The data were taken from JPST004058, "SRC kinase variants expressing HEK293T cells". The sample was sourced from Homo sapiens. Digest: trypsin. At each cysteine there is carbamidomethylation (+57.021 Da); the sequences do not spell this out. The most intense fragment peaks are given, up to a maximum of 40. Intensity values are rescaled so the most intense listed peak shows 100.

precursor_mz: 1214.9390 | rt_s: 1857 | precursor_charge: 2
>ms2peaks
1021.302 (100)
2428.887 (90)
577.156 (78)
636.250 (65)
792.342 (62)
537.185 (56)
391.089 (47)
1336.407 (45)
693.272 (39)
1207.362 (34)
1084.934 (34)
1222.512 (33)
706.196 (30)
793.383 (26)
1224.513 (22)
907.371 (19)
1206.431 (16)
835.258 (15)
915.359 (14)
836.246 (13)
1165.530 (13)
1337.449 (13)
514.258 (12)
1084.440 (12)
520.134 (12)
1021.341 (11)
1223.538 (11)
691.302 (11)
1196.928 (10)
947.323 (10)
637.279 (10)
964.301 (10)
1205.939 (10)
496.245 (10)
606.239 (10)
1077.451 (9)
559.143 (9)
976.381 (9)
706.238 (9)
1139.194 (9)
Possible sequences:
* DYEEVGVDSVEGEGEEEGEEY(ph) (confidence 99%)
Modified residues: phosphorylation on Y21 | Formula: C97H138N21O50P | Explained intensity: 72% | Backbone bonds with an ion: 12 of 20 | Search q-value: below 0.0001 | Observed mass: 2427.863 Da | Residues whose order the peaks leave open: D1-E4, S9-V10, G12-E13, G14-E16, E20-Y21
Assigned peaks: 391.09 y(2)+ | 520.13 y(3)+ | 537.19 b(4)+ | 559.14 y(4)-H2O+ | 577.16 y(4)+ | 636.25 b(5)+ | 693.27 b(6)+ | 706.20 y(5)+ | 792.34 b(7)+ | 907.37 b(8)+ | 976.38 b(9)-H2O+ | 1021.30 y(8)+ | 1205.94 precursor-H2O++ | 1206.43 precursor-NH3++ | 1207.36 y(10)+ | 1222.51 b(11)+ | 1336.41 y(11)+ | 2428.89 precursor+